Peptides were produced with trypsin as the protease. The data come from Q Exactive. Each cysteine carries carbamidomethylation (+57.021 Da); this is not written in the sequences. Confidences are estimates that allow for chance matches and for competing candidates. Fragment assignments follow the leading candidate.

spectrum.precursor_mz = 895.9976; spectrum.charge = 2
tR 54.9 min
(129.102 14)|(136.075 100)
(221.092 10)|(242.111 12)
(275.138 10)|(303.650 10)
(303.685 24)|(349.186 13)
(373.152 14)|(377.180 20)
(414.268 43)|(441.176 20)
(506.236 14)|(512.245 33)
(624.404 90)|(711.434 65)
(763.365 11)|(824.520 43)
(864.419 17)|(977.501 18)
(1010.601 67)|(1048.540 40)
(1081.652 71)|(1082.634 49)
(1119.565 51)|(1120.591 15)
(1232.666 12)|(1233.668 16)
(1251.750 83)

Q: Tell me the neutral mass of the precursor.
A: By the relation M = (m/z − 1.00728) × 2, M is 1789.981 Da.

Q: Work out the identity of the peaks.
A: 414.268 is y(4), 624.404 is y(6), 711.434 is y(7), 824.520 is y(8), 1010.601 is y(9), 1081.652 is y(10), 1251.750 is y(12), 221.092 is b(2), 441.176 is b(4), 129.102 is y(1)-H2O, 763.365 is b(8)-H2O, 377.180 is internal GYGV, 136.075 is imm. Y

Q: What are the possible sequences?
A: YGYGVGLAWISPIGPLK (99%)

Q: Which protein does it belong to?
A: Outer membrane protein assembly factor BamA (bamA, A0A0J5WTL1, Burkholderia cepacia), residues 727 to 743; the same sequence is also encoded elsewhere (other genes: 2).

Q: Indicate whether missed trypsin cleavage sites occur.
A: Count: 0.